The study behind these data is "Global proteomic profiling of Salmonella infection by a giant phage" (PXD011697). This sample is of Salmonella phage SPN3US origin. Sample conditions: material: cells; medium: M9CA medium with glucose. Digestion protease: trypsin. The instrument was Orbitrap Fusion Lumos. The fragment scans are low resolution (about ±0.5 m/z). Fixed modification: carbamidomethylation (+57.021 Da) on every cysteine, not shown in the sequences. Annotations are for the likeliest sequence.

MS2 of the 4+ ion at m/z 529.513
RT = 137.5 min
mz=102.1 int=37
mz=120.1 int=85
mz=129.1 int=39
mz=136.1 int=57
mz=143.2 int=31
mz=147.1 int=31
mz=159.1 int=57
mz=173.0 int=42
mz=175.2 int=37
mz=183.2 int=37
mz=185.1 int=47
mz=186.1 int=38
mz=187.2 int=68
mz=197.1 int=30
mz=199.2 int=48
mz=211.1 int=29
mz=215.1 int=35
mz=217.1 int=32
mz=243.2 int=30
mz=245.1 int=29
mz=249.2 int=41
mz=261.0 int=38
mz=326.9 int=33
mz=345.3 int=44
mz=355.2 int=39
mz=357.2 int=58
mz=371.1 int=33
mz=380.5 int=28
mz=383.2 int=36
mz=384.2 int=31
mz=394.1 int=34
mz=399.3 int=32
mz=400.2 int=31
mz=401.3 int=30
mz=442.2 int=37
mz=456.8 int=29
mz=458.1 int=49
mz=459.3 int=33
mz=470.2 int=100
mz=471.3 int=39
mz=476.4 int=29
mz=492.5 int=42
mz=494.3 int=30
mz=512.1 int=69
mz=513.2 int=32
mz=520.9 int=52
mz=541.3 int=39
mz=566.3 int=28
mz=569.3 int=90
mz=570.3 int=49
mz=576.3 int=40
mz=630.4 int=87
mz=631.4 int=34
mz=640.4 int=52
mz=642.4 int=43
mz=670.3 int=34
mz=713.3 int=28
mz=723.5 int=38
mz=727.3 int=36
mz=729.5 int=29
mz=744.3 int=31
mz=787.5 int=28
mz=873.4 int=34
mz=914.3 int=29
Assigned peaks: 175.2 -> y1 +R; 576.3 -> y5; 713.3 -> y6 +H; 630.4 -> y12 2+; 723.5 -> y14 2+ +GE; 399.3 -> b3 +RIE; 470.2 -> b4 +A; 569.3 -> b5 +V; 670.3 -> b6 +T; 727.3 -> b7 +G; 914.3 -> y18-H2O 2+; 129.1 -> a1; 371.1 -> a3; 566.3 -> y10 2+ or b11 2+; 471.3 -> b4 M+1
Potential peptides:
* RIEAVTGEGAM[+15.9949]ATVHAQSDR (99%)
Chemical formula: C85H143N29O32S
Monoisotopic mass: 2114.0175 Da
Share of listed intensity explained: 26%
Backbone bonds with an ion: 9 of 19
Residues whose order the peaks leave open: R1-E3, G9-V14, A16-D19